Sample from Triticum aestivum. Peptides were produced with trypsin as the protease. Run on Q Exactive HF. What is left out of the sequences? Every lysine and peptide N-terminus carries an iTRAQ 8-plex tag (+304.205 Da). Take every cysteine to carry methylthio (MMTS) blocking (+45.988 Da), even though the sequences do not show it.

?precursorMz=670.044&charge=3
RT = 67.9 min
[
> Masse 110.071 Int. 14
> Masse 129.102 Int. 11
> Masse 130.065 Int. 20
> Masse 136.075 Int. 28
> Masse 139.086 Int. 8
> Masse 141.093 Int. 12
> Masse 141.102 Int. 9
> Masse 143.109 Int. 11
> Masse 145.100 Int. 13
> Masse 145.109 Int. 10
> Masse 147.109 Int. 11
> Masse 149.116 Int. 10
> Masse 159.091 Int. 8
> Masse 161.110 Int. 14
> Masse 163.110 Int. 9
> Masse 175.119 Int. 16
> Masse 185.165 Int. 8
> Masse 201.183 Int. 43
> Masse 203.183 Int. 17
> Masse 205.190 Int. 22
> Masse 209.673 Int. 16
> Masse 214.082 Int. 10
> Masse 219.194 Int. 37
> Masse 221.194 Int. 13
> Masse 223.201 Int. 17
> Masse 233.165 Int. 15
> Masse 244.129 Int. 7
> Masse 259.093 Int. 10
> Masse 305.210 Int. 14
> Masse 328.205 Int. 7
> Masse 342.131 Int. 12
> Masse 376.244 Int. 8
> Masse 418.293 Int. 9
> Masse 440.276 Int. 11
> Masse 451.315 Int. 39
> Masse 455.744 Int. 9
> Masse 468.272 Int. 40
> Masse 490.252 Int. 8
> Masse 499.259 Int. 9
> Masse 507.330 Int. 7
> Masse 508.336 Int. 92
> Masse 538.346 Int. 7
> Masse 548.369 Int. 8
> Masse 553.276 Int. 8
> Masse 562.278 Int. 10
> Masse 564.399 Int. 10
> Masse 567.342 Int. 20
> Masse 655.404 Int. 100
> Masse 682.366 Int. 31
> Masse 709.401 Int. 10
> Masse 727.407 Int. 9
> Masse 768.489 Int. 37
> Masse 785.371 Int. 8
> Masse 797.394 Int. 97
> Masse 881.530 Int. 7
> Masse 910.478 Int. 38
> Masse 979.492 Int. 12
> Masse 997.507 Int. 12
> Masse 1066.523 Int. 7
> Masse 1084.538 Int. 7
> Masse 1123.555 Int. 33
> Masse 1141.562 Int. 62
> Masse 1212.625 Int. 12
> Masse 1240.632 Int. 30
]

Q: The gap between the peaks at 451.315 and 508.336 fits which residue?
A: The interval measures 57.021 and matches glycine (G), residue mass 57.021.

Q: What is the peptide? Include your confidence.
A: {"YVN(+0.98)DLSSGVIFGK": "99%"}

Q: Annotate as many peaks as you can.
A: 451.315 (y(1) +K), 508.336 (y(2) +G), 655.404 (y(3) +F), 328.205 (y(3)²⁺), 768.489 (y(4) +I), 468.272 (b(1) +Y), 567.342 (b(2) +V), 682.366 (b(3) +N(+0.98)), 797.394 (b(4) +D), 910.478 (b(5) +L), 997.507 (b(6) +S), 1084.538 (b(7) +S), 1141.562 (b(8) +G), 1240.632 (b(9) +V), 979.492 (b(6)-H2O), 1066.523 (b(7)-H2O), 1123.555 (b(8)-H2O), 440.276 (a(1)), 1212.625 (a(9)), 244.129 (int SGV), 136.075 (imm Y), 305.210 (intact tag)

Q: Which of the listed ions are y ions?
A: y1, y2, y3 and y4.

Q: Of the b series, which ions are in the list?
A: b1, b2, b3, b4, b5, b6, b7, b8 and b9.